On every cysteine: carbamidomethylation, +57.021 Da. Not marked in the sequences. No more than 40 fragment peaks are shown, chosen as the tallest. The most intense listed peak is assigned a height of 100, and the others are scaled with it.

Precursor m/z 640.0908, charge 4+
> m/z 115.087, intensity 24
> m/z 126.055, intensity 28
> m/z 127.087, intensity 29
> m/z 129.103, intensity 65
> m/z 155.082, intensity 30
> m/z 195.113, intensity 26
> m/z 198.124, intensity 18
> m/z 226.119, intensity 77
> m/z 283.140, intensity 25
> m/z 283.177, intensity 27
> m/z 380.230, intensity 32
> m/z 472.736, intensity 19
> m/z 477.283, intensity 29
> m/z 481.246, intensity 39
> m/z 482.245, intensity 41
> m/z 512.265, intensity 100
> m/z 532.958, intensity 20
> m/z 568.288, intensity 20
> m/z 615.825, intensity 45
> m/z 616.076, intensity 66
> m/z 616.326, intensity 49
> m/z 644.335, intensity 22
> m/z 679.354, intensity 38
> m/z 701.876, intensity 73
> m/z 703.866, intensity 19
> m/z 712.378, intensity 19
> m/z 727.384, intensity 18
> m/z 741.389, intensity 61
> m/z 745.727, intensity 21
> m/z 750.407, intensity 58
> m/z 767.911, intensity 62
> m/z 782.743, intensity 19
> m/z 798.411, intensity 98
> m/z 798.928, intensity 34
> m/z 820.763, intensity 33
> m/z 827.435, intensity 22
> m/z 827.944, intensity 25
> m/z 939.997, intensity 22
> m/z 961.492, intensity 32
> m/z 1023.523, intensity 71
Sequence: PPQGGNKPQGPPPPGKPQGPPAQGGSK [firm, 99%]
Modifications: none; Chemical formula: C112H177N35O34; Calculated mass: 2556.3197 Da; Precursor mass error: +5.6 ppm; Explained intensity: 89%; Cleavages seen: 13 of 26; Species: Homo sapiens; Order not shown by the fragments: G4-K7, P8-Q9, P13-G15, P17-Q18, P21-K27
Interpreted peaks: 127.087 is internal GP-CO; 129.103 is y1-H2O; 155.082 is internal GP; 195.113 is b2; 198.124 is internal PQ-CO; 226.119 is internal PQ; 283.140 is internal PQG; 283.177 is internal PGK; 380.230 is internal PPGK; 472.736 is b10-NH3(2+); 477.283 is internal PPPGK; 481.246 is b10(2+); 512.265 is y11(2+); 532.958 is y17(3+); 615.825 is y26(4+); 616.076 is y26(4+) isotope; 616.326 is y26(4+) 2nd isotope; 644.335 is y7; 679.354 is b7; 701.876 is y15(2+); 703.866 is b15(2+); 741.389 is y8; 745.727 is y24(3+); 750.407 is y16(2+); 767.911 is b16(2+); 798.411 is y9; 798.928 is y17(2+); 820.763 is y26(3+); 827.435 is y18(2+); 827.944 is y18(2+) isotope; 939.997 is y20(2+); 961.492 is b10; 1023.523 is y11

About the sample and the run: Organism: Homo sapiens. Conditions of this sample: material: stimulated saliva; extract: LysC and trypsin digest; method: nano-LC C18 reversed phase, Q Exactive HF, top12 DDA HCD. Fragmentation: HCD.